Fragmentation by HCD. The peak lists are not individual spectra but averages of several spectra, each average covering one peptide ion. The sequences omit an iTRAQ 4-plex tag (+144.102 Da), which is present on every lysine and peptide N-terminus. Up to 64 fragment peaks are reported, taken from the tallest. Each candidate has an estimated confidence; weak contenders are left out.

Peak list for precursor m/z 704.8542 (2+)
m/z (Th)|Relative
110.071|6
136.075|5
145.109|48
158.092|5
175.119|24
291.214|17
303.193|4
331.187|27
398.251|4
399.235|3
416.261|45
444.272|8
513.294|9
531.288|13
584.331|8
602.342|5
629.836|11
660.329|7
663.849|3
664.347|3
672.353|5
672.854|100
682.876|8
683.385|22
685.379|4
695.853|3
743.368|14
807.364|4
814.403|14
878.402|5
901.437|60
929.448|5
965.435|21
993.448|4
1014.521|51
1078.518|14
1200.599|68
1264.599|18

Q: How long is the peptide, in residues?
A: A total of 10 residues.

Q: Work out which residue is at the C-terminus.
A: That is arginine (R).

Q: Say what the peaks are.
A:
m/z 672.854: precursor-CH4SO++
m/z 901.437: y8-CH4SO+
m/z 1014.521: y9-CH4SO+
m/z 145.109: cleaved tag
m/z 416.261: y3+
m/z 331.187: b1+
m/z 175.119: y1+
m/z 965.435: y8+
m/z 814.403: y7-CH4SO+
m/z 743.368: y6-CH4SO+
m/z 1078.518: y9+
m/z 513.294: b3-H2O+
m/z 444.272: b2+
m/z 584.331: b4-H2O+
m/z 660.329: y5+
m/z 602.342: b4+
m/z 929.448: b7-CH4SO+
m/z 158.092: y1-NH3+
m/z 685.379: b5-CH4SO+
m/z 993.448: b7+
m/z 398.251: y3-H2O+
m/z 807.364: y6+
m/z 303.193: a1+
m/z 399.235: y3-NH3+
m/z 695.853: precursor-H2O++

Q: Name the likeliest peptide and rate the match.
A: WISAM(ox)EDQLR
Posterior probability: 99%
Next best: none in contention

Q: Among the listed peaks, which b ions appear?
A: b1, b2, b4 and b7.